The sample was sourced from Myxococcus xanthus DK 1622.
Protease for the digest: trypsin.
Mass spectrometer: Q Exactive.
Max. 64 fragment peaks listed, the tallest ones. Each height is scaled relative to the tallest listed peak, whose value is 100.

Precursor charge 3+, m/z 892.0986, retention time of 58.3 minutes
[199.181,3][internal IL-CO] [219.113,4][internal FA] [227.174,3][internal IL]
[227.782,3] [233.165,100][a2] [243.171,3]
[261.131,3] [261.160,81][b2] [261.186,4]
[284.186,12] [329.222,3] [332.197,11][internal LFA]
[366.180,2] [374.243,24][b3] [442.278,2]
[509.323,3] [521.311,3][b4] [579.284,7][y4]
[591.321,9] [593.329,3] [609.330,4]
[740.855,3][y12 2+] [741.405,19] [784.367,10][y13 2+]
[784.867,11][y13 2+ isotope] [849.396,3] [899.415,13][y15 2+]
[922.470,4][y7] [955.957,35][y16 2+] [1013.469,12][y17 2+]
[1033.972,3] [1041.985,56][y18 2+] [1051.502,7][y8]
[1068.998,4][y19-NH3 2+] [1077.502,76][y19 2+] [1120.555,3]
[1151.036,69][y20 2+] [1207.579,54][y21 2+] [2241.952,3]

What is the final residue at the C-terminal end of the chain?
Residue: arginine (R).

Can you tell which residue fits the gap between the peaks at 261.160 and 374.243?
gap=113.083; residue=leucine or isoleucine (L/I); residue mass=113.084

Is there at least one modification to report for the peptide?
None.

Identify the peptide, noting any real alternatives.
FILFAGDLTESGTRDELTEFQER
Confidence: highly likely